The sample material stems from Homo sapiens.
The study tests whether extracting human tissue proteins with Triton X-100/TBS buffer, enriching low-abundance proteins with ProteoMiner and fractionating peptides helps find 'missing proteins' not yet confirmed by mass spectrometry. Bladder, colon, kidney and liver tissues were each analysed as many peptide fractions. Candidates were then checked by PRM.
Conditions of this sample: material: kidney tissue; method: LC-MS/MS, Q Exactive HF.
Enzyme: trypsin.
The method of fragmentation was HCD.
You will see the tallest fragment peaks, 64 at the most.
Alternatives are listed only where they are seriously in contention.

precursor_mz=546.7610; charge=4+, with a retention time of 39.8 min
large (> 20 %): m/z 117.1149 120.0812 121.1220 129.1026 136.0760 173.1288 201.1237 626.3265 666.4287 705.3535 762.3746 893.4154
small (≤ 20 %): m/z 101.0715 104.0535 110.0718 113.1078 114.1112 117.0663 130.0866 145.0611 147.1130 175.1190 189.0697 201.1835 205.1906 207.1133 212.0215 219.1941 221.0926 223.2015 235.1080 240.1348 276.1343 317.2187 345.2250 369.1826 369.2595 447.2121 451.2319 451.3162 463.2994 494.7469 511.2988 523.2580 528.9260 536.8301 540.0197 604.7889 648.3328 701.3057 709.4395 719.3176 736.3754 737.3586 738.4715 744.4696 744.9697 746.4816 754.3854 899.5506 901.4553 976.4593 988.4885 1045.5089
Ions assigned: 101.0715: Q immonium; 110.0718: H immonium; 117.0663: a2; 120.0812: F immonium; 129.1026: y1-H2O; 130.0866: y1-NH3; 136.0760: Y immonium; 145.0611: b2; 147.1130: y1; 240.1348: b3-H2O; 317.2187: y3; 369.1826: y7-NH3++; 451.2319: y8++; 494.7469: y9++; 511.2988: y5; 523.2580: y10++; 604.7889: y11++; 626.3265: y6; 737.3586: y7-NH3; 754.3854: y7; 901.4553: y8; 976.4593: b10; 988.4885: y9; 1045.5089: y10
Suggested sequence: GSLSTDKDTAYGSFQN[Deamidated]GHGIK - almost certain, 99%
Modifications: deamidation on N16 | Molecular formula: C93H142N26O35 | Calculated mass: 2183.0131 Da | Mass error: +0.8 ppm | Explained intensity: 36% | Backbone bonds with an ion: 10 of 20 | Protein match: Dedicator of cytokinesis protein 11 (DOCK11, Q5JSL3) | Location: 1213-1233 | Organism: Homo sapiens | Measured neutral mass: 2183.015 Da